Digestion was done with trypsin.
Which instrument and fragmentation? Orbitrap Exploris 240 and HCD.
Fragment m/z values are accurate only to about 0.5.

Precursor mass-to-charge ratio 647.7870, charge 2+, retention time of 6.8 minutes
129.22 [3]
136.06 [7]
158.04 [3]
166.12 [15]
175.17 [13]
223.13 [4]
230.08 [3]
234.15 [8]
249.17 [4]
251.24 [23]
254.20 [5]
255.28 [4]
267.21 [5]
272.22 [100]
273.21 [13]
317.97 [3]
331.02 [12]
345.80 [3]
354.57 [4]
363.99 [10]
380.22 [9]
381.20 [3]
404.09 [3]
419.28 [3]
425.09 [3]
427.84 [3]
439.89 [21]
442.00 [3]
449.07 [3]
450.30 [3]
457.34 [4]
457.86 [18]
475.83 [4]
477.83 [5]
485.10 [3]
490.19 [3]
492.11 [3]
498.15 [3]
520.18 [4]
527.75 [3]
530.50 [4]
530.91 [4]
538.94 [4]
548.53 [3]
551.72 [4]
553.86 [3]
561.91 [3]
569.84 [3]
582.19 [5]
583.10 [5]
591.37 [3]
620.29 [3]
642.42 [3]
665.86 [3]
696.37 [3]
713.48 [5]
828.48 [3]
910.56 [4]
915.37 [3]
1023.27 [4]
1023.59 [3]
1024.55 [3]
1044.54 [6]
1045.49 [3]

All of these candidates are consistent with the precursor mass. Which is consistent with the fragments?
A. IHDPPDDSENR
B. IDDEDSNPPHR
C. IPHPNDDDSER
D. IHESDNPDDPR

Result: D, IHESDNPDDPR.

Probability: 0.99
Peak labels: y1 (175.17); a2 (223.13); b2-NH3 (234.15); b2 (251.24); y2-H2O (254.20); y2 (272.22); b3 (380.22); b3 M+1 (381.20); y7 (828.48); y8 (915.37); b9 (1023.59); y9 (1044.54); y9 M+1 (1045.49)